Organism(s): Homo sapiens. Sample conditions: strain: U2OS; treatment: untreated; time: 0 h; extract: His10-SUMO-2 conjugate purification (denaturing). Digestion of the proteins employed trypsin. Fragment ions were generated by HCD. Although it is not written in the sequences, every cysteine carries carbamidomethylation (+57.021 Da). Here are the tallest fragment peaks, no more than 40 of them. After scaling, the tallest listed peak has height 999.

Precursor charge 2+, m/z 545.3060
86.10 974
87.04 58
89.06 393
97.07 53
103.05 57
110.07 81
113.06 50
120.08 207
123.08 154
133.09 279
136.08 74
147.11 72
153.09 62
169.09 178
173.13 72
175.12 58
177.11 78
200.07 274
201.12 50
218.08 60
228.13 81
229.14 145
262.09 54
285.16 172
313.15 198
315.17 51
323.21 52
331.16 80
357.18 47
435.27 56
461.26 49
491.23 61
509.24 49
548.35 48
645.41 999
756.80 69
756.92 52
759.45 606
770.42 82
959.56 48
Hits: {"[+43.0058]-SSLNPILFR": "very high"}
Modified residues: carbamylation on the N-terminus | Chemical formula: C49H80N14O14 | Mass error: -0.4 ppm | Bonds covered: 7 of 8 | From protein: Dolichyl-diphosphooligosaccharide--protein glycosyltransferase 48 kDa subunit (DDOST, P39656) | Position in protein: 190-198 | Stretches of unproven order: L7-F8
Fragment annotation: Imm-L/I = 86.10; a1 = 103.05; Imm-F = 120.08; int(SL-28) = 173.13; y1 = 175.12; b2-18 = 200.07; int(SL) = 201.12; b2 = 218.08; int(LN) = 228.13; b3-18 = 313.15; int(SLN) = 315.17; y5^2 = 323.21; b3 = 331.16; y3 = 435.27; y4 = 548.35; y5 = 645.41; y6 = 759.45; y8 = 959.56